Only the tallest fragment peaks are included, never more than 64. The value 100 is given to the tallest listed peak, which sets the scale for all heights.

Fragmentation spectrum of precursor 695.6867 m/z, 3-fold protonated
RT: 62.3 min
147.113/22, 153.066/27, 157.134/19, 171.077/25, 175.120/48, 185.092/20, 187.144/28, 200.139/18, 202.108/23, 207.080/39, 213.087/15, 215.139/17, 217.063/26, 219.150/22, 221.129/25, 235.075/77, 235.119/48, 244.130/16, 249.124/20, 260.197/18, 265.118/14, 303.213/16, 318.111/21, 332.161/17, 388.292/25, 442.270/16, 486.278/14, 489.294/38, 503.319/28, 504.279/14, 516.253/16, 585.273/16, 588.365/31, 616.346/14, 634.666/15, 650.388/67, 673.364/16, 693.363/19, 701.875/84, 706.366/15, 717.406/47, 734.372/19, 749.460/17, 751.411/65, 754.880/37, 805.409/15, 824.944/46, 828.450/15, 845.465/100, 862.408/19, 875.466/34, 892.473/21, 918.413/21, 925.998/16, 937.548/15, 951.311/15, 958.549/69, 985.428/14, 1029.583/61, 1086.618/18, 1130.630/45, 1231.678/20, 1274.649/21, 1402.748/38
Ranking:
- M(ox)STTFVGNTTAIQEVWKR [very high, 99%]
Modified residues: oxidation on M1 | Mass error: +1.1 ppm | Taxon: Ectocarpus siliculosus
Ion assignments:
mz,ion
845.465,y6
701.875,y12(2+)
235.075,b2
958.549,y7
751.411,y13(2+)
1029.583,y8
175.120,y1
717.406,y5
824.944,y14(2+)
1130.630,y9
207.080,a2
489.294,y3
1402.748,y12
875.466,y15(2+)
588.365,y4
217.063,b2-H2O
171.077,b2-CH4SO
221.129,internal-TF-CO
318.111,b3-H2O
249.124,internal-TF
1231.678,y10
693.363,y12-NH3(2+)
303.213,y2
673.364,y11(2+)
925.998,y16(2+)
616.346,y10(2+)

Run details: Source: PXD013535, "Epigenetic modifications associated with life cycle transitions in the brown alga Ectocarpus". The biological material was derived from Ectocarpus siliculosus. Sample conditions: strain: Ec32; material: histones from isolated nuclei; extract: acid-extracted histones, SDS-PAGE gel band, protease digest. Digested with trypsin. The instrument in this experiment was Q Exactive HF-X; ions were fragmented by HCD.